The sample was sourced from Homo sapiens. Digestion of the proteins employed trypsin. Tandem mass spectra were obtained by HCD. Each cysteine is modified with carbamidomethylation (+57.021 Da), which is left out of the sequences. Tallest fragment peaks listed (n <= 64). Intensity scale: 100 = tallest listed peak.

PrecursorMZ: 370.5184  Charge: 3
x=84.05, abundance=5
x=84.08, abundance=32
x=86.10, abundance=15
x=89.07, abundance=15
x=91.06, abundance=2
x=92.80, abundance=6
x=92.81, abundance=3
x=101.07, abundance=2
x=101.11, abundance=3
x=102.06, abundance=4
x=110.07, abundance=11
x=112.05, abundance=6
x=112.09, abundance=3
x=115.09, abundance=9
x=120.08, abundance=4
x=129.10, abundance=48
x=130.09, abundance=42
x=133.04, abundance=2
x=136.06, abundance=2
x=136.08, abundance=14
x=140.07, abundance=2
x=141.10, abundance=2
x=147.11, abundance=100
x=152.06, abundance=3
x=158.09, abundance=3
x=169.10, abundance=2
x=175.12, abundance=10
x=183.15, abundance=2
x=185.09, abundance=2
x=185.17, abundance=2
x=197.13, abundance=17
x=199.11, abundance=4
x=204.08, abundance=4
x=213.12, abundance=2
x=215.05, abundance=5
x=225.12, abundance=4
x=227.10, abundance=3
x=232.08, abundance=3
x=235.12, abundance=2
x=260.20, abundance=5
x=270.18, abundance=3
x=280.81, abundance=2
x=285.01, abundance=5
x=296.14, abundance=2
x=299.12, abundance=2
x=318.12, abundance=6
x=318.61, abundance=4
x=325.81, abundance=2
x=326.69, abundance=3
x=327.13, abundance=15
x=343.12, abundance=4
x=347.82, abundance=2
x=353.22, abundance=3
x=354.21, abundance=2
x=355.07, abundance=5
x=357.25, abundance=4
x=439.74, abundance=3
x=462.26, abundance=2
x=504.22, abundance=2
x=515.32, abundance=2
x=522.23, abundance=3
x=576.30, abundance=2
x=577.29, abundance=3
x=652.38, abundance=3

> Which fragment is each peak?
147.11 [y1 +K]; 260.20 [y2 +I]; 357.25 [y3 +P]; 515.32 [y5 +SA]; 652.38 [y6 +H]; 326.69 [y6++]; 439.74 [y8++ +PE]; 232.08 [b2 +AC]; 129.10 [y1-H2O]; 130.09 [y1-NH3]; 204.08 [a2]; 141.10 [int AP-CO]; 169.10 [int AP]; 199.11 [int PE-CO]; 227.10 [int PE]; 296.14 [int HSA]; 522.23 [int PEHSA]; 84.05 [imm. E-H2O]; 84.08 [imm. K-NH3]; 86.10 [imm. L/I]; 101.11 [imm. K]; 102.06 [imm. E]; 110.07 [imm. H]; 133.04 [imm. C(cam)]

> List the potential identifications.
ACPEHSAPIK (99%)

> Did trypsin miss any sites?
None present.

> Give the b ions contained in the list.
b2.